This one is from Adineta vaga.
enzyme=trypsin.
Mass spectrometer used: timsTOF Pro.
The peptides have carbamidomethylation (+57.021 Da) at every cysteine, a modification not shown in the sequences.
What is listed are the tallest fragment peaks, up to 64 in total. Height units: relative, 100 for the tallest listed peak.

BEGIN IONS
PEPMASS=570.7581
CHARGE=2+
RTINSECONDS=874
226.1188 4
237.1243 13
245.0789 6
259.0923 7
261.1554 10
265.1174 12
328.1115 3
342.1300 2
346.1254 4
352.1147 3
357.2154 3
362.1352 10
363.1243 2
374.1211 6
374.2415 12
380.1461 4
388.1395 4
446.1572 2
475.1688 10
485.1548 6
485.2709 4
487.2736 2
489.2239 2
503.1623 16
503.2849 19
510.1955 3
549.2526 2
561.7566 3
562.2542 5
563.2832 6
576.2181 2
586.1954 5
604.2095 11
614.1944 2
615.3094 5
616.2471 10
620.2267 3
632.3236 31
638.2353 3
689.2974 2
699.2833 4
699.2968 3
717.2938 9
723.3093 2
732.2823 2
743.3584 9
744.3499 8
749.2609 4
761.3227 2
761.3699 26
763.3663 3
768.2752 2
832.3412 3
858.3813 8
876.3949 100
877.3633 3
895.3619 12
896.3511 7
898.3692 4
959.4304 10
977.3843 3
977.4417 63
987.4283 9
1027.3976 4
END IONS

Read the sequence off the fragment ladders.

Taking the precursor at m/z 570.7581 with its charge of 2+, we get a neutral mass of 1139.502 Da.

Here is the y series, read from the C-terminus and starting from water plus a proton (19.018):
y2 261.1554: +242.1376 = a gap that may be E + L/I, or K + N (this step gives no order)
y3 374.2415: +113.0861 = L/I
y4 503.2849: +129.0434 = E
y5 632.3236: +129.0387 = E
y6 761.3699: +129.0463 = E
y7 876.3949: +115.0250 = D
y8 977.4417: +101.0468 = T
Intact peptide (MH+) less the final y ion: 163.07 = Y

b-ion series, N-terminus onward, starting at 1.007 (a proton):
b2 265.1174: +264.1101 = a gap that may be T + Y (this step gives no order)
b3 380.1461: +115.0287 = D
b5 638.2353: +258.0892 = possibly E + E

Result: YTDEEEL{242.1376}, incomplete where a mass is shown. Read L as L or I.

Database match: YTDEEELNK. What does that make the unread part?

NK accounts for the 242.1376 gap (calc. 242.138).
Its calculated mass is 1139.498 Da, and the precursor gives 1139.502.

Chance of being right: 99%
Annotated peaks:
237.1243 → a2
245.0789 → internal DE
259.0923 → internal EE
261.1554 → y2
265.1174 → b2
328.1115 → internal TDE-18
346.1254 → internal TDE
357.2154 → y3-17
362.1352 → b3-18
374.1211 → internal DEE
374.2415 → y3
380.1461 → b3
475.1688 → internal TDEE
485.2709 → y4-18
489.2239 → y8^2
503.1623 → internal DEEE
503.2849 → y4
561.7566 → precursor-18^2
615.3094 → y5-17
620.2267 → b5-18
632.3236 → y5
638.2353 → b5
743.3584 → y6-18
744.3499 → y6-17
749.2609 → b6-18
761.3699 → y6
858.3813 → y7-18
876.3949 → y7
959.4304 → y8-18
977.3843 → b8-17
977.4417 → y8